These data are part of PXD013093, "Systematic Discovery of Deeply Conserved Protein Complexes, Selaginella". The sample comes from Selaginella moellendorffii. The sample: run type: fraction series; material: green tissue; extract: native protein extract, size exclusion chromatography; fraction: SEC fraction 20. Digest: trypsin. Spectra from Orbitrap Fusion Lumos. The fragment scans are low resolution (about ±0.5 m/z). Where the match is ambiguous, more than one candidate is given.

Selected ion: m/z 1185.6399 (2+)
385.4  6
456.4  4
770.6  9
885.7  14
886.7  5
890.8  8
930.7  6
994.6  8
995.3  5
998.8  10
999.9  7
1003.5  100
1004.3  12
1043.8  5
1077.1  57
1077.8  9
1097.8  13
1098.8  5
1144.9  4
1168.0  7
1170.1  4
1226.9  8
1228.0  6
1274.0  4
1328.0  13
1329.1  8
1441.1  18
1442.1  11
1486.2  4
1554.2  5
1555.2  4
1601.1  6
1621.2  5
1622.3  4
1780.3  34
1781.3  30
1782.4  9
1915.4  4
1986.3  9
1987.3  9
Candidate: AFFPQPEILTEVLDSNLAPLR 99%
PTMs: none | Molecular formula: C110H172N26O32 | Precursor error: +0.9 ppm | Explained intensity: 85% | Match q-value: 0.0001
Ions assigned:
385.4  6 "y3"
456.4  4 "y4"
770.6  9 "y7"
885.7  14 "y8"
886.7  5 "y8 isotope"
890.8  8 "y16^2"
930.7  6 "b8"
994.6  8 "unknown"
995.3  5 "unknown"
998.8  10 "y9"
999.9  7 "y9 isotope"
1003.5  100 "y18^2"
1004.3  12 "unknown"
1043.8  5 "b9"
1077.1  57 "y19^2"
1077.8  9 "unknown"
1097.8  13 "y10"
1098.8  5 "y10 isotope"
1144.9  4 "b10"
1168.0  7 "unknown"
1170.1  4 "unknown"
1226.9  8 "y11"
1228.0  6 "y11 isotope"
1274.0  4 "b11"
1328.0  13 "y12"
1329.1  8 "y12 isotope"
1441.1  18 "y13"
1442.1  11 "y13 isotope"
1486.2  4 "b13"
1554.2  5 "y14"
1555.2  4 "y14 isotope"
1601.1  6 "b14"
1621.2  5 "unknown"
1622.3  4 "unknown"
1780.3  34 "y16"
1781.3  30 "y16 isotope"
1782.4  9 "unknown"
1915.4  4 "b17"
1986.3  9 "b18"
1987.3  9 "unknown"